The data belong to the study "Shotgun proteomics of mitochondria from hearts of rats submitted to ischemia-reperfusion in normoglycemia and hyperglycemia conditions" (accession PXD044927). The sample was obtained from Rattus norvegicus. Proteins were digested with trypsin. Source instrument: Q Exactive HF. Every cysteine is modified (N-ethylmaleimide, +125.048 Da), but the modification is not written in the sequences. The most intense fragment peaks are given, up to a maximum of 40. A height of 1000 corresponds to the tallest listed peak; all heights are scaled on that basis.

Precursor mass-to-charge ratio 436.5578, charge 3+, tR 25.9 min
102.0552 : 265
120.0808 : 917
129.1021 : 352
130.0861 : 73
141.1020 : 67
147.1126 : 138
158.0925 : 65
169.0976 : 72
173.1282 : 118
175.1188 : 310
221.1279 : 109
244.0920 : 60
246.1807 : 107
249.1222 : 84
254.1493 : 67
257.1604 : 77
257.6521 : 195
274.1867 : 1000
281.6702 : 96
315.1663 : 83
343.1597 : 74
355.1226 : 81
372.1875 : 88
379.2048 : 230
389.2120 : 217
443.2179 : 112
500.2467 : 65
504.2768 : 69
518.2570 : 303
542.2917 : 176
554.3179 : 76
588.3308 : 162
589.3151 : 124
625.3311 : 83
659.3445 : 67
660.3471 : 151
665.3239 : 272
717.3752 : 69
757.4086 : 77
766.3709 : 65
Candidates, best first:
* AGKGEVTFEDVR | very high, 99%
Modified residues: none
Elemental formula: C56H90N16O20
Cleavages seen: 7 of 11
Protein: Electrogenic aspartate/glutamate antiporter SLC25A13, mitochondrial (Slc25a13, F1LZW6)
Protein's organism: Rattus norvegicus
Measured neutral mass: 1306.652 Da
Peak assignments:
ion	m/z
imm. E	102.0552
b3-H2O++	120.0808
y1-NH3	158.0925
y1	175.1188
int. TF-CO	221.1279
int. TF	249.1222
b3	257.1604
y2	274.1867
int. KGE	315.1663
y3-NH3	372.1875
y3	389.2120
y4-H2O	500.2467
y4	518.2570
b6	542.2917
b7-H2O	625.3311
y5	665.3239
y6	766.3709